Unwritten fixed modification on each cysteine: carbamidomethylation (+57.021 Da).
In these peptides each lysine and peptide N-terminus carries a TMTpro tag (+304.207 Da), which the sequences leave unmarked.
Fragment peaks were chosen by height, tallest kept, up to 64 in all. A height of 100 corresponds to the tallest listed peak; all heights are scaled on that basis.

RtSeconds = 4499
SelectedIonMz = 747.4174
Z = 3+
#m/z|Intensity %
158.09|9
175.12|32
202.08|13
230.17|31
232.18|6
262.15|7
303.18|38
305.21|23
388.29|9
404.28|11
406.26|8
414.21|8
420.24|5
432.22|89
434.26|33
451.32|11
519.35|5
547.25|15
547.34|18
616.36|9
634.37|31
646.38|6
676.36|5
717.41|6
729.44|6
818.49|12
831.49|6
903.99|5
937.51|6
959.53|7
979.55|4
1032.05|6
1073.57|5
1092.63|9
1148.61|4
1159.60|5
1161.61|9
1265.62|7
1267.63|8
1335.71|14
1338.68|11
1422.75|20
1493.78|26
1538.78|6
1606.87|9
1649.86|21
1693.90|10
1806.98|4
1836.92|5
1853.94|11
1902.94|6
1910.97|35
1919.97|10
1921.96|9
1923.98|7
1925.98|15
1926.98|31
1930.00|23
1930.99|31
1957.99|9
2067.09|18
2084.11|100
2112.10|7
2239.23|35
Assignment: ELSLASNELKDEGAR
How sure: 0.99
Not ruled out: -
Matched intensity: 46% | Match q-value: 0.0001 | Residues whose order the peaks leave open: N7-E8, G13-A14
Ions assigned: 175.12 [y1]; 303.18 [y3]; 432.22 [y4]; 547.25 [y5]; 979.55 [y6]; 1092.63 [y7]; 1335.71 [y9]; 1422.75 [y10]; 1493.78 [y11]; 1606.87 [y12]; 1693.90 [y13]; 1806.98 [y14]; 903.99 [y14^2+]; 434.26 [b1]; 547.34 [b2]; 634.37 [b3]; 818.49 [b5]; 1148.61 [b8]; 158.09 [y1-NH3]; 414.21 [y4-H2O]; 616.36 [b3-H2O]; 729.44 [b4-H2O]; 406.26 [a1]; 519.35 [a2]; 202.08 [int SN]; 305.21 [intact tag]

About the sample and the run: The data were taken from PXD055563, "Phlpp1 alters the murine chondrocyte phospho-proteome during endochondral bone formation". The sample material stems from Mus musculus. Experimental condition: material: chondrocytes; extract: total protein (unenriched); fraction: 12. Enzymatic digestion was performed using trypsin. These spectra were measured on Orbitrap Fusion Lumos.